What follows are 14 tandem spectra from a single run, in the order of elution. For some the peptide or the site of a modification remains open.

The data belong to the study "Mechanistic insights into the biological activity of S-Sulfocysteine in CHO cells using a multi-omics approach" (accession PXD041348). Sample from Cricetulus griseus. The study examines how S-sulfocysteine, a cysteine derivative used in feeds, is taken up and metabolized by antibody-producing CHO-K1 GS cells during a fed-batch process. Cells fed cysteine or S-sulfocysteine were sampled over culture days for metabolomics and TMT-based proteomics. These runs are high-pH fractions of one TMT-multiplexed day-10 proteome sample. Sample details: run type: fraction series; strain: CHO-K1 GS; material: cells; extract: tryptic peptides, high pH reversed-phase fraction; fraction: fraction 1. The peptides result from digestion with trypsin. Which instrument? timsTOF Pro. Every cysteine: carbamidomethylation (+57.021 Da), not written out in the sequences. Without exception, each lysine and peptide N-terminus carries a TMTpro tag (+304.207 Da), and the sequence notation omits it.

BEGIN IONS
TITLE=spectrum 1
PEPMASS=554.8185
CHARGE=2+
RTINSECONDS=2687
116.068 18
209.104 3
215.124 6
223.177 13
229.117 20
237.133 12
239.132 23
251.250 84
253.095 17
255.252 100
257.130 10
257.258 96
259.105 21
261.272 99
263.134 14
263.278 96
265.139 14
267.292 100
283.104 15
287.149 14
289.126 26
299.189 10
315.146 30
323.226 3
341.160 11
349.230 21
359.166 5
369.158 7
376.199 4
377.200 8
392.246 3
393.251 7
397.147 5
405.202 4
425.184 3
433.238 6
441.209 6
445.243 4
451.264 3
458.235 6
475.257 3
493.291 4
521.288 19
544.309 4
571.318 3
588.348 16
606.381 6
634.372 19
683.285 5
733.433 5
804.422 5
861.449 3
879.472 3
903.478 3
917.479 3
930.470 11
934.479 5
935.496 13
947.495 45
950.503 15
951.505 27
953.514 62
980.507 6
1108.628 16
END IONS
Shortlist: {"SEIVNSR": "very likely"}
Modified residues: only the fixed ones; Molecular formula: C40[13C]7H82N12[15N]2O16; Intensity explained: 9%; Bonds covered: 4 of 6; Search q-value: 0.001; Observed mass: 1107.622 Da
Ion assignments:
359.166	y3-NH3
376.199	y3
392.246	b1
458.235	y4-NH3
475.257	y4
493.291	a2
521.288	b2
571.318	y5-NH3
588.348	y5
606.381	a3
634.372	b3
733.433	b4
917.479	b6-NH3
1108.628	precursor

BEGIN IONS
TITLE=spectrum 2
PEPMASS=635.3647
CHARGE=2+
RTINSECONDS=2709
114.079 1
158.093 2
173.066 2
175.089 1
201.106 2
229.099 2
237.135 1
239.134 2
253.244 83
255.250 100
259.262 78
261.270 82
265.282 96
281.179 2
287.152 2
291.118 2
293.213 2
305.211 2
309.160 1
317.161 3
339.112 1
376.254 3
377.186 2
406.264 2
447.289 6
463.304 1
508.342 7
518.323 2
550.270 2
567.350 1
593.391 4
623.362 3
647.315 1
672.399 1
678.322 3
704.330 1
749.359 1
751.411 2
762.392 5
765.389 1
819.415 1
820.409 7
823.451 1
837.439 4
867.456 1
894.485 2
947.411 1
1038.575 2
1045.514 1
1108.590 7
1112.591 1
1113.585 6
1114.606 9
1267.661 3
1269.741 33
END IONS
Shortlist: {"AAAEDGK": "very likely"}
Modified residues: only the fixed ones; Molecular formula: C42[13C]14H94N10[15N]4O18; Intensity explained: 5%; Bonds covered: 6 of 6; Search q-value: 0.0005; Observed mass: 1268.715 Da
Ion assignments:
376.254	b1
447.289	b2
508.342	y2
518.323	b3
623.362	y3
762.392	b5
819.415	b6
823.451	y5
894.485	y6

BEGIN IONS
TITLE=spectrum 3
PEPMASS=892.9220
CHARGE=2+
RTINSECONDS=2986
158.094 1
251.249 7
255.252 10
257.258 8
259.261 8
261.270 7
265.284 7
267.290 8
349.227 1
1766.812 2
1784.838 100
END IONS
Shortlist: {"CEENTNLQDTTR": "toss-up"}
Observed mass: 1783.829 Da
Ion assignments:
158.094	y1-NH3
1784.838	precursor

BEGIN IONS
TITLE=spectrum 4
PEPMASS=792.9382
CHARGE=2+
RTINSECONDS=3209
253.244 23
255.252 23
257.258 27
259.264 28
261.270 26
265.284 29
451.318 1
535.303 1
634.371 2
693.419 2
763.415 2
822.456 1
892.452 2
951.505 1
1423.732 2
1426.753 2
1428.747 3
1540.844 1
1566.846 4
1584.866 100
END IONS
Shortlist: {"TEVEENQK": "very likely"}
Modified residues: only the fixed ones; Molecular formula: C55[13C]14H115N13[15N]4O24; Intensity explained: 40%; Bonds covered: 5 of 7; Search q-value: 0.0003; Observed mass: 1583.862 Da
Ion assignments:
451.318	y1
535.303	b2
634.371	b3
693.419	y3
763.415	b4
822.456	y4
892.452	b5
951.505	y5
1584.866	precursor

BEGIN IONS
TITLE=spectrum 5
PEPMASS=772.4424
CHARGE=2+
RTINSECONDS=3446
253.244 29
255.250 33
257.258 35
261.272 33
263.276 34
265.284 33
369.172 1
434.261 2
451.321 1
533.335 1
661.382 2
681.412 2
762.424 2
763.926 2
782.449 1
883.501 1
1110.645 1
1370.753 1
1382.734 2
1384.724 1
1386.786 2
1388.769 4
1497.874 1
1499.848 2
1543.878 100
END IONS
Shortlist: {"EVQTTTEK": "very likely"}
Modified residues: only the fixed ones; Molecular formula: C54[13C]14H116N12[15N]4O23; Intensity explained: 35%; Bonds covered: 6 of 7; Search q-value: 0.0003; Observed mass: 1542.870 Da
Ion assignments:
434.261	b1
451.321	y1
533.335	b2
661.382	b3
681.412	y3
762.424	b4
763.926	precursor-NH3 2+
782.449	y4
883.501	y5
1110.645	y7
1543.878	precursor

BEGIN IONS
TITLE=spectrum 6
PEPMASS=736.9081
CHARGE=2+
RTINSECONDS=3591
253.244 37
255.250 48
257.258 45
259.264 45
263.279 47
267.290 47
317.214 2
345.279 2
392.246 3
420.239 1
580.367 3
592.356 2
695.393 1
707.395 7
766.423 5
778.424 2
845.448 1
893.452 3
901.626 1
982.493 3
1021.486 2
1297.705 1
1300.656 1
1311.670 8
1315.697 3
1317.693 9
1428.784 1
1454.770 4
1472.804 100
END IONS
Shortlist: {"SVTDADEK": "very likely"}
Modified residues: only the fixed ones; Molecular formula: C50[13C]14H107N11[15N]4O23; Intensity explained: 30%; Bonds covered: 6 of 7; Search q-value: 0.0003; Observed mass: 1471.802 Da
Ion assignments:
392.246	b1
580.367	y2
592.356	b3
695.393	y3
707.395	b4
766.423	y4
778.424	b5
893.452	b6
982.493	y6
1472.804	precursor

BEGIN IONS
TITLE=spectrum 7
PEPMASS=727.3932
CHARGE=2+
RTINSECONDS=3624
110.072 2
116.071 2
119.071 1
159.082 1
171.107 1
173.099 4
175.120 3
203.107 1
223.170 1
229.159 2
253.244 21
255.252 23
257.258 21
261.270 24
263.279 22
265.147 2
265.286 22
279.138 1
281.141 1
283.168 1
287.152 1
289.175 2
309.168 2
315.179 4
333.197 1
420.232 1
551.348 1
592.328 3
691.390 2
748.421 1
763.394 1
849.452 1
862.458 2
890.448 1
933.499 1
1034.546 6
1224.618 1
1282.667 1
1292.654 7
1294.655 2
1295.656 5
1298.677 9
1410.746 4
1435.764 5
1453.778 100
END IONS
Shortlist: {"DTAVGTVTETR": "very likely"}
Modified residues: only the fixed ones; Molecular formula: C54[13C]7H105N15[15N]2O23; Intensity explained: 37%; Bonds covered: 7 of 10; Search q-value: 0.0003; Observed mass: 1452.772 Da
Ion assignments:
175.120	y1
592.328	b3
691.390	b4
748.421	b5
763.394	y7
849.452	b6
862.458	y8
933.499	y9
1034.546	y10
1453.778	precursor

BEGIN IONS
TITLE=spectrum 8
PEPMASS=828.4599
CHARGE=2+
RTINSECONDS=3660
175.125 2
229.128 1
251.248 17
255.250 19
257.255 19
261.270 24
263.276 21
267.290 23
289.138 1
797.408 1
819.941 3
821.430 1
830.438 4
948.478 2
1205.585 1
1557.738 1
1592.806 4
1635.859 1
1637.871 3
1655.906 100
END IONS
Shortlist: {"ESEGLQEQK": "very likely"}
Modified residues: only the fixed ones; Molecular formula: C58[13C]14H120N14[15N]4O25; Intensity explained: 43%; Bonds covered: 2 of 8; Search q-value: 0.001; Observed mass: 1654.905 Da
Ion assignments:
819.941	precursor-NH3 2+
948.478	b6
1205.585	b8
1655.906	precursor

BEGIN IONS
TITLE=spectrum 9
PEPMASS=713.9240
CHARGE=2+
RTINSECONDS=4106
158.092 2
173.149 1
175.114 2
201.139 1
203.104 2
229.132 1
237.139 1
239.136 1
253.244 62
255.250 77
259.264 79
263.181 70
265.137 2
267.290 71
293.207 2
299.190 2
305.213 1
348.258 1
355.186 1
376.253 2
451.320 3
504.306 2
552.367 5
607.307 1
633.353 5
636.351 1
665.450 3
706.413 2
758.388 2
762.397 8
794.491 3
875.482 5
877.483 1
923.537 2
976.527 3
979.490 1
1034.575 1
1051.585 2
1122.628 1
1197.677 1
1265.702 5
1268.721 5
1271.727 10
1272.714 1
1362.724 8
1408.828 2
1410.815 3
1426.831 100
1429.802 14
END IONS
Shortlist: {"AQEELTK": "very likely"}
Modified residues: only the fixed ones; Molecular formula: C50[13C]14H109N11[15N]4O20; Intensity explained: 25%; Bonds covered: 6 of 6; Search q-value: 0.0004; Observed mass: 1425.833 Da
Ion assignments:
305.213	whole tag
348.258	a1
376.253	b1
451.320	y1
504.306	b2
552.367	y2
633.353	b3
665.450	y3
762.397	b4
794.491	y4
875.482	b5
923.537	y5
976.527	b6
1034.575	y6-NH3
1051.585	y6
1426.831	precursor

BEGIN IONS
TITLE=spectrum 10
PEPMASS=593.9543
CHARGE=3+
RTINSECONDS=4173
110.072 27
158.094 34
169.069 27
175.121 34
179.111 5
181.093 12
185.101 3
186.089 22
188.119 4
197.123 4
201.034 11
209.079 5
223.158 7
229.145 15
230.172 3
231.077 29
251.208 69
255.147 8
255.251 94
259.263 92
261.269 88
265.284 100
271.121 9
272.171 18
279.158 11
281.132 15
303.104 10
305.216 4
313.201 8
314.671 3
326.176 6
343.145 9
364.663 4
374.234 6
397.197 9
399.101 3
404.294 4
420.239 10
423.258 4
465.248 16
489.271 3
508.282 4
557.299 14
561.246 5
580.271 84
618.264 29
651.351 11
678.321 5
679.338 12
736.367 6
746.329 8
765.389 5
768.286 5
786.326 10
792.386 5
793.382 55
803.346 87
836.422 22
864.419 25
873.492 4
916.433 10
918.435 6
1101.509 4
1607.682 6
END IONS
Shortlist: {"CDVGGALGQGCEPR": "near certain"}
Modified residues: only the fixed ones; Molecular formula: C65[13C]7H119N21[15N]2O25S2; Intensity explained: 41%; Bonds covered: 12 of 13; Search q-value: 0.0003; Observed mass: 1778.841 Da
Ion assignments:
158.094	y1-NH3
175.121	y1
186.089	internal-GGA
255.147	y2-NH3
272.171	y2
305.216	whole tag
364.663	y6-H2O 2+
465.248	b1
561.246	y4
580.271	b2
618.264	y5
651.351	a3
679.338	b3
736.367	b4
746.329	y6
765.389	a5
786.326	y7-NH3
793.382	b5
803.346	y7
836.422	a6
864.419	b6
916.433	y8
1101.509	y11

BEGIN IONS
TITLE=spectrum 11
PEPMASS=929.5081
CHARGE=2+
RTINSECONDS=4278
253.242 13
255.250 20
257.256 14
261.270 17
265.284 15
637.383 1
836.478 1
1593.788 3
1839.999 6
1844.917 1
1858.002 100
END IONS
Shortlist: {"TDSSEVVQAGEK": "toss-up"}
Observed mass: 1857.002 Da
Ion assignments:
637.383	y3
836.478	y5
1858.002	precursor

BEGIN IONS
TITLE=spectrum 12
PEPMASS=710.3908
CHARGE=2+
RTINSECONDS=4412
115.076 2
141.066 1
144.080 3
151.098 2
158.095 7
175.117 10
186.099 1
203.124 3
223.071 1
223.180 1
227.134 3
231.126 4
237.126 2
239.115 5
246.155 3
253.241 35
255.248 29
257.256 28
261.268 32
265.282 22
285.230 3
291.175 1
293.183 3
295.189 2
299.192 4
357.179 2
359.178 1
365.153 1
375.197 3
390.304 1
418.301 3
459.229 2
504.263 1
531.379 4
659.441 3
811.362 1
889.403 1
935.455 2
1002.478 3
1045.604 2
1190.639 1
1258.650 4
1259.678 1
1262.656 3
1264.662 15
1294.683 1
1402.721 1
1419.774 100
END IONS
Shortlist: {"LLQQEEEAR": "very likely"}
Modified residues: only the fixed ones; Molecular formula: C54[13C]7H103N15[15N]2O21; Intensity explained: 38%; Bonds covered: 6 of 8; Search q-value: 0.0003; Observed mass: 1418.767 Da
Ion assignments:
158.095	y1-NH3
175.117	y1
246.155	y2
375.197	y3
390.304	a1
418.301	b1
531.379	b2
659.441	b3
889.403	y7
1002.478	y8
1045.604	b6
1419.774	precursor

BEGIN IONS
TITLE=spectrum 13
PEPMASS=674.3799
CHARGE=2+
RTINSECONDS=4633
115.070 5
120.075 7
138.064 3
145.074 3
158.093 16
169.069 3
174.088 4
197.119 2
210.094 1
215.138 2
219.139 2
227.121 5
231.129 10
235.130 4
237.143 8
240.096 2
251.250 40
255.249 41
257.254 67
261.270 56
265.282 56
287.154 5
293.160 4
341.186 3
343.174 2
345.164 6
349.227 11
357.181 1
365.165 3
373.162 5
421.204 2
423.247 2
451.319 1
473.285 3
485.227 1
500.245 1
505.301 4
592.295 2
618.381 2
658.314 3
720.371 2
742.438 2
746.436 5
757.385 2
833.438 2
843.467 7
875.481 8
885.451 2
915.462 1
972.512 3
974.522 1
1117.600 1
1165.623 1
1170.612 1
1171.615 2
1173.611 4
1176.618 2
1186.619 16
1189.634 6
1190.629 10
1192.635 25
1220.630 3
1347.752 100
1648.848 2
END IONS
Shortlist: {"AELQELNAR": "very likely"}
Modified residues: only the fixed ones; Molecular formula: C51[13C]7H99N15[15N]2O19; Intensity explained: 26%; Bonds covered: 5 of 8; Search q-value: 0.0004; Observed mass: 1346.745 Da
Ion assignments:
158.093	y1-NH3
237.143	y4 2+
343.174	y3-NH3
357.181	y6-NH3 2+
473.285	y4
505.301	b2
618.381	b3
746.436	b4
843.467	y7
875.481	b5
972.512	y8
1347.752	precursor

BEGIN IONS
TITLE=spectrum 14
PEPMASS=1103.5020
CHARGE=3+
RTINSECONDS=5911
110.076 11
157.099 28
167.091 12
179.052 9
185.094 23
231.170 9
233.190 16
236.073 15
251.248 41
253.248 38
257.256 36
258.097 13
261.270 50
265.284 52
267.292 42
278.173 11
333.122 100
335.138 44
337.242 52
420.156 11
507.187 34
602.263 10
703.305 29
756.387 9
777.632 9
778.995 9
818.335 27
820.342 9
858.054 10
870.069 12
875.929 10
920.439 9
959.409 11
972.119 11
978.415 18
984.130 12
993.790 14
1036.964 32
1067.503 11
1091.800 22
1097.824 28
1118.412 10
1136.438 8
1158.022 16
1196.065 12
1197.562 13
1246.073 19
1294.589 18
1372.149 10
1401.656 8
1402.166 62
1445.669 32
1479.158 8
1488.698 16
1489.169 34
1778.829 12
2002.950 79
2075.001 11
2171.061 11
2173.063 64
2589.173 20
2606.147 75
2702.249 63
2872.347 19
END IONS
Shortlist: {"LDSECSLQGGTTHSPGAAVCGTDPVSSPCG": "very likely"}
Modified residues: only the fixed ones; Molecular formula: C127[13C]7H215N37[15N]2O52S3; Intensity explained: 38%; Bonds covered: 8 of 29; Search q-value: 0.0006; Observed mass: 3307.484 Da
Ion assignments:
236.073	y2
333.122	y3
420.156	y4
507.187	y5
703.305	y7
818.335	y8
1097.824	precursor-NH3 3+
1118.412	y11-H2O
1136.438	y11
1158.022	b20-H2O 2+
1246.073	b22 2+
1294.589	b23-H2O 2+
1401.656	b25 2+
1488.698	b27 2+
2002.950	b17
2173.063	b19
2589.173	b23-NH3
2606.147	b23
2872.347	b26-NH3